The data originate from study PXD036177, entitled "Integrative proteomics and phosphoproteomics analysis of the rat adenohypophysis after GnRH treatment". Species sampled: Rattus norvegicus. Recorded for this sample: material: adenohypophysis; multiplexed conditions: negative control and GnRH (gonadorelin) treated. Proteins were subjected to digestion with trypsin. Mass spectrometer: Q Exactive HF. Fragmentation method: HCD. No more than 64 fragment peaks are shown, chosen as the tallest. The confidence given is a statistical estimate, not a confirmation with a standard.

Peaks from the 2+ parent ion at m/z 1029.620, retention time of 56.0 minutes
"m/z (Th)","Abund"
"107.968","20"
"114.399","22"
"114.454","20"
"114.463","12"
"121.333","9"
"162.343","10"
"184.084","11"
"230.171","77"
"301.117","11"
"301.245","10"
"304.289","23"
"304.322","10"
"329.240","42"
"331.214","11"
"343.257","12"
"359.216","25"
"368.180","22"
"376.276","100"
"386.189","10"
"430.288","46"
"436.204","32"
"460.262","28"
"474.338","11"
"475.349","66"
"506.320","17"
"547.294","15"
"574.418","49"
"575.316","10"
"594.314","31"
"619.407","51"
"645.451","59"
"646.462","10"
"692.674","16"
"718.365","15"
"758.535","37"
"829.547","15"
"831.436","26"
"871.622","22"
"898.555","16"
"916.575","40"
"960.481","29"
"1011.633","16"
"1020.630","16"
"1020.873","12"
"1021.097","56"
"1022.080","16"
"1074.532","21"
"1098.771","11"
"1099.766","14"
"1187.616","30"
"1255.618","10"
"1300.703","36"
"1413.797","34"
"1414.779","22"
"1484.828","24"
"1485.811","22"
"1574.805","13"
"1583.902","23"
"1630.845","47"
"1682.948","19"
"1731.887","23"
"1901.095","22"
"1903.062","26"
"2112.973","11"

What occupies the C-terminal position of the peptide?
Lysine, symbol K.

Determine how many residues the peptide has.
A total of 15 residues.

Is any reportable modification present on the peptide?
Yes, it is modified: a TMT 6/10/11-plex tag on the N-terminus and a TMT 6/10/11-plex tag on K15.

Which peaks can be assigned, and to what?
* 376.276 = y1+
* 230.171 = intact tag
* 475.349 = y2+
* 645.451 = y4+
* 1021.097 = p-NH3++
* 574.418 = y3+
* 758.535 = y5+
* 1300.703 = b10+
* 1413.797 = b11+
* 1187.616 = b9+
* 960.481 = b7+
* 460.262 = b2+
* 831.436 = b6+
* 359.216 = b1+
* 1484.828 = b12+
* 1583.902 = b13+
* 871.622 = y6+
* 1074.532 = b8+
* 1682.948 = b14+
* 547.294 = b3+
* 718.365 = b5+
* 331.214 = a1+

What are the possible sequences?
[+229.1629]-ETSGNLENLLLAVVK[+229.1629] [high]

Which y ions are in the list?
y1, y2, y3, y4, y5 and y6.

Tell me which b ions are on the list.
b1, b2, b3, b5, b6, b7, b8, b9, b10, b11, b12, b13 and b14.

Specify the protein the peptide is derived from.
Annexin A5 (Anxa5, P14668), residues 226 to 240.